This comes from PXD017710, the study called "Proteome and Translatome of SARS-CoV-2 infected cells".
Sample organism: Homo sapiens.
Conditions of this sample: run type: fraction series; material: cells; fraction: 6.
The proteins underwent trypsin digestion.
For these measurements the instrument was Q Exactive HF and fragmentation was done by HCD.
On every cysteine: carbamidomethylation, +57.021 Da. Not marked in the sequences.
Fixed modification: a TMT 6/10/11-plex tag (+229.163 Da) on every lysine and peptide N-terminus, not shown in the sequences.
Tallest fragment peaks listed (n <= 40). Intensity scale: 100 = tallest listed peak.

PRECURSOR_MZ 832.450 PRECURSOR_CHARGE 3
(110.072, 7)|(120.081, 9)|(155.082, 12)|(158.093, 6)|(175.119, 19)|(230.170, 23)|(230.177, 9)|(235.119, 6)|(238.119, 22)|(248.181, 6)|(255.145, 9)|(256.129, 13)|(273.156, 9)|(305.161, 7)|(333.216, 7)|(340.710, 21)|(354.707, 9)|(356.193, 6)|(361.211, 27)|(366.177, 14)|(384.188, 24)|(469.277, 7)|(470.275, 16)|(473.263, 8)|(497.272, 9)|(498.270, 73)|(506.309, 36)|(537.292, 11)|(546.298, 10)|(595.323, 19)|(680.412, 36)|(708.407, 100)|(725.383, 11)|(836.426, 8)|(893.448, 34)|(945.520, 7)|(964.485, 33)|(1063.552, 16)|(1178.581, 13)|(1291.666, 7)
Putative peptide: MHPLPGTQLLDVAGGTGDIAFR [99%]
Calculated mass: 2494.3205 Da
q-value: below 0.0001
Source protein: 2-methoxy-6-polyprenyl-1,4-benzoquinol methylase, mitochondrial (COQ5, Q5HYK3)
Species: Homo sapiens
Fragment matches:
110.072 H immonium
120.081 F immonium
155.082 int PG
158.093 y1-NH3
175.119 y1
230.170 intact tag
235.119 int HP
238.119 int PGT-H2O
256.129 int PGT
305.161 y2-NH3
333.216 a1
354.707 b4^2
361.211 b1
384.188 int PGTQ
470.275 a2
473.263 b7-H2O^2
497.272 int PGTQL
498.270 b2
506.309 y4
537.292 b8-H2O^2
546.298 b8^2
595.323 b3
680.412 a4
708.407 b4
836.426 y8
893.448 y9
945.520 b7-H2O
964.485 y10
1063.552 y11
1178.581 y12
1291.666 y13